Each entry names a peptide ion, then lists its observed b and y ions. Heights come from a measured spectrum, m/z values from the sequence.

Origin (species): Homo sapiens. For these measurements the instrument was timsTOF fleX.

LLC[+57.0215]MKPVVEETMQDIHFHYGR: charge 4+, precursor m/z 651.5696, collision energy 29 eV
387.206 37 b3
395.204 33 y3
408.699 53 y6++
465.241 65 y7++
471.269 38 b8++
518.247 26 b4
522.754 40 y8++
532.263 79 y4
535.790 52 b9++
586.783 77 y9++
600.312 39 b10++
646.341 34 b5
650.836 62 b11++
652.304 78 y10++
679.331 66 y5
702.828 47 y11++
716.356 27 b12++
743.394 19 b6
767.349 52 y12++
816.390 34 y6
831.870 81 y13++
837.899 28 b14++
842.463 58 b7
881.404 36 y14++
929.474 11 y7
930.939 33 y15++
941.531 33 b8
979.465 100 y16++
1043.512 23 y17++
1044.501 18 y8
1070.574 16 b9
1109.033 15 y18++
1172.560 11 y9
1199.616 6 b10
1404.648 16 y11
1662.733 11 y13

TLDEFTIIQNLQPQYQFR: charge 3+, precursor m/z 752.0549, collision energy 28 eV
215.139 15 b2
330.166 36 b3
419.714 65 y6++
450.246 27 y3
459.209 49 b4
483.743 62 y7++
540.285 33 y8++
606.277 33 b5
613.309 33 y4
661.336 62 y10++
707.325 52 b6
717.878 38 y11++
741.368 37 y5
774.420 48 y12++
820.409 55 b7
824.944 61 y13++
838.421 100 y6
933.493 43 b8
966.479 33 y7
1079.563 14 y8
1175.594 15 b10
1193.606 26 y9
1288.678 28 b11
1321.665 25 y10
1416.737 6 b12

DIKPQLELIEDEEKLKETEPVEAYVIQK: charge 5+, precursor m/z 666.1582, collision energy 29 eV
388.255 57 y3
412.729 98 b7++
469.271 83 b8++
487.324 69 y4
523.798 80 y9++
525.813 72 b9++
582.325 14 b5
647.848 74 b11++
650.387 92 y5
695.409 72 b6
721.424 24 y6
823.954 25 y14++
824.451 23 b7
850.467 52 y7
897.480 70 b15++
937.535 10 b8
949.535 33 y8
952.522 45 y16++
1046.588 66 y9
1050.619 10 b9
1139.078 100 y19++
1179.662 28 b10
1239.155 43 b21++
1405.721 10 y12

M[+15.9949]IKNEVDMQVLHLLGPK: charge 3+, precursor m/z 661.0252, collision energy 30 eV
366.191 95 b6++
414.271 33 y4
438.787 86 y8++
527.355 58 y5
553.254 54 b9++
664.414 100 y6
777.498 39 y7
846.403 50 b7
860.974 75 y15++
869.455 54 b15++
876.567 24 y8
977.443 62 b8
1004.625 60 y9
1204.570 10 b10
1250.693 24 y11

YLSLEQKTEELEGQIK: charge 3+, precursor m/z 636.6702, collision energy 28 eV
277.155 7 b2
364.187 37 b3
445.277 33 y4
574.320 35 y5
651.849 63 y11++
687.404 23 y6
716.370 79 y12++
760.878 41 b13++
772.912 54 y13++
816.428 100 y14++
816.446 35 y7
872.970 66 y15++
945.489 39 y8
1046.536 24 y9
1174.631 10 y10

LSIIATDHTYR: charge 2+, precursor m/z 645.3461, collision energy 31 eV
314.207 82 b3
427.292 58 b4
439.230 40 y3
576.289 37 y4
691.316 36 y5
792.363 59 y6
851.462 41 b8
863.401 100 y7
976.485 83 y8
1089.569 46 y9
1176.601 8 y10